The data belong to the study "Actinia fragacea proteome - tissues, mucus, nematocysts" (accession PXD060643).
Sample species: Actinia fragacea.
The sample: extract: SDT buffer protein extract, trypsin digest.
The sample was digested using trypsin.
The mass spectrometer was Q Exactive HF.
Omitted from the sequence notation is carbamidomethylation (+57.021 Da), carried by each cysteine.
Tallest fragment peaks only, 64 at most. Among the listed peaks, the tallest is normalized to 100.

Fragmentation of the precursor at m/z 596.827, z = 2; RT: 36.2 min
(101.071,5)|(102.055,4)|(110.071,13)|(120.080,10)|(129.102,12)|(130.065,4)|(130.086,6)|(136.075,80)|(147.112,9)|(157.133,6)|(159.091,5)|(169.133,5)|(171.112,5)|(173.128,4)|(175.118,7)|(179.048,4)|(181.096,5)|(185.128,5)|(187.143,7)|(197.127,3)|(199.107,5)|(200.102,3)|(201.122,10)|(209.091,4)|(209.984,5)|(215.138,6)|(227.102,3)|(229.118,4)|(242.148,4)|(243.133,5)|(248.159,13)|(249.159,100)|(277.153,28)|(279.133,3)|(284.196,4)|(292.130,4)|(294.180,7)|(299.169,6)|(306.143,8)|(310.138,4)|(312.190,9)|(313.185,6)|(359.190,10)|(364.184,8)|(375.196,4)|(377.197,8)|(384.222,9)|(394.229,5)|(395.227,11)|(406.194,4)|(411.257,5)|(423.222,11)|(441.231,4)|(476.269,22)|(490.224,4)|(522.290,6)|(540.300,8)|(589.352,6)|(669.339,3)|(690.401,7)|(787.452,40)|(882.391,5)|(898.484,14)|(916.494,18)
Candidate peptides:
- YIEPTIVETK - 0.99
PTMs: none | Chemical formula: C55H89N11O18 | Calculated monoisotopic mass: 1191.6387 Da | Share of listed intensity explained: 73% | Backbone bonds with an ion: 8 of 9 | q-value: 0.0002 | From protein: Multifunctional fusion protein (LOC116293545, A0A6P8HW32) | Residues: 419-428 | Observed mass: 1191.639 Da | Peptide ends: one end was not made by the enzyme | Residues the ladder does not order: Y1-I2
Peak labels:
y1+	147.11
y2+	248.16
y3+	377.20
y4+	476.27
y5+	589.35
y6+	690.40
y7+	787.45
y7++	394.23
y8+	916.49
b2+	277.15
b3+	406.19
y1-H2O+	129.10
y1-NH3+	130.09
y3-H2O+	359.19
y8-H2O+	898.48
a2+	249.16
internal PT-CO	171.11
internal PT-H2O	181.10
internal TI-CO	187.14
internal TI-H2O	197.13
internal PT	199.11
internal VE-CO	201.12
internal EP-H2O	209.09
internal TI	215.14
internal EP	227.10
internal VE	229.12
internal IE	243.13
internal PTI-H2O	294.18
internal PTI	312.19
internal PTIV	411.26
internal IEPT	441.23
internal PTIVE	540.30
immonium E	102.06
immonium Y	136.08